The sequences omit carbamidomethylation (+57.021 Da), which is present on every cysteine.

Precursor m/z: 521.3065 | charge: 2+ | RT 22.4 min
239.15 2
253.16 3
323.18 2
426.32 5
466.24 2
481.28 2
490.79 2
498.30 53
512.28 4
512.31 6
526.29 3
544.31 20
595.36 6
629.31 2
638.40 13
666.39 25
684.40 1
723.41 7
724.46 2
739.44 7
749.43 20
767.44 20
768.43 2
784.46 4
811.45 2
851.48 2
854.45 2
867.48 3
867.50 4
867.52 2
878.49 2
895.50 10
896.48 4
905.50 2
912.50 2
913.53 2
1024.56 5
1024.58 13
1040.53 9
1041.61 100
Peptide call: LRIDPATQK - very high
Mods: none
Error: +0.6 ppm
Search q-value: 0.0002
Organism: Chryseobacterium nematophagum
Residues whose order the peaks leave open: L1-D4
Peak assignments:
precursor 1041.61
b4 498.30
b6 666.39
b7-H2O 749.43
b7 767.44
y5 544.31
a6 638.40
b8 895.50
precursor-H2O^2 512.31
b5 595.36
a8 867.50
b2-NH3 253.16
b4-NH3 481.28

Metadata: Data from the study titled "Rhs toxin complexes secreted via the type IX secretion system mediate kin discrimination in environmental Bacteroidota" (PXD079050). Sample: Chryseobacterium nematophagum. Sample conditions: material: culture supernatant (secreted proteins); genotype: wild type; time: overnight culture; extract: TCA precipitation. For digestion, trypsin was used. The data come from timsTOF HT.